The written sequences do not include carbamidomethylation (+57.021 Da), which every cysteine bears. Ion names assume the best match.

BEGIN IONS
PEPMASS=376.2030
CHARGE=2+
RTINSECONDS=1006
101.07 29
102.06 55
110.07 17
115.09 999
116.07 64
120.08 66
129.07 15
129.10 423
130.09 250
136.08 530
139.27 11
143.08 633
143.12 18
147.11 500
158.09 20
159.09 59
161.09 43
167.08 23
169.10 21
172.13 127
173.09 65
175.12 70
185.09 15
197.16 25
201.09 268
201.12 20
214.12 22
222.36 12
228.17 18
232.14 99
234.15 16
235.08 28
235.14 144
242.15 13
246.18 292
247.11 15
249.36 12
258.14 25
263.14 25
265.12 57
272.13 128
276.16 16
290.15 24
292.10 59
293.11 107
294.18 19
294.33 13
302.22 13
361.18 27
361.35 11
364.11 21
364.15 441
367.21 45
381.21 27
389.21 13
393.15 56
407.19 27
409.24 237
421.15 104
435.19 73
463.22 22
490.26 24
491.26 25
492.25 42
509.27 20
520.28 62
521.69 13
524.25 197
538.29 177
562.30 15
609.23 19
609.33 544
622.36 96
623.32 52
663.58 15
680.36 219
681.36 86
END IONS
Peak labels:
- 102.06: E immonium
- 115.09: a2
- 129.10: y1-H2O
- 130.09: y1-NH3
- 136.08: Y immonium
- 143.08: b2
- 147.11: y1
- 173.09: int(AE-CO)
- 201.09: int(AE)
- 214.12: b3
- 228.17: y2-H2O
- 235.14: int(YV-CO)
- 246.18: y2
- 263.14: int(YV)
- 265.12: int(EY-CO)
- 272.13: int(AAE)
- 293.11: int(EY)
- 364.15: int(AEY)
- 409.24: y3
- 435.19: int(AAEY)
- 463.22: int(AEYV)
- 520.28: y4-H2O
- 538.29: y4
- 609.33: y5
- 680.36: y6
Putative peptide: AAAEYVK
Reliability: high, 99%
Competing matches: n/a
PTMs: none
Calculated monoisotopic mass: 750.3912 Da
Bonds covered: 6 of 6
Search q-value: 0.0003
Residues the ladder does not order: none

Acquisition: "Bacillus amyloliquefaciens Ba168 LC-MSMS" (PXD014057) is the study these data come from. The sample is from Bacillus amyloliquefaciens. Sample conditions: strain: Ba168 (CGMCC 6462); material: culture supernatant proteins; medium: inorganic nitrogen medium (glucose, ammonium sulfate); time: 72 h; extract: ammonium sulfate precipitate, tryptic digest. Proteolytic enzyme: trypsin. For these measurements the instrument was Q Exactive.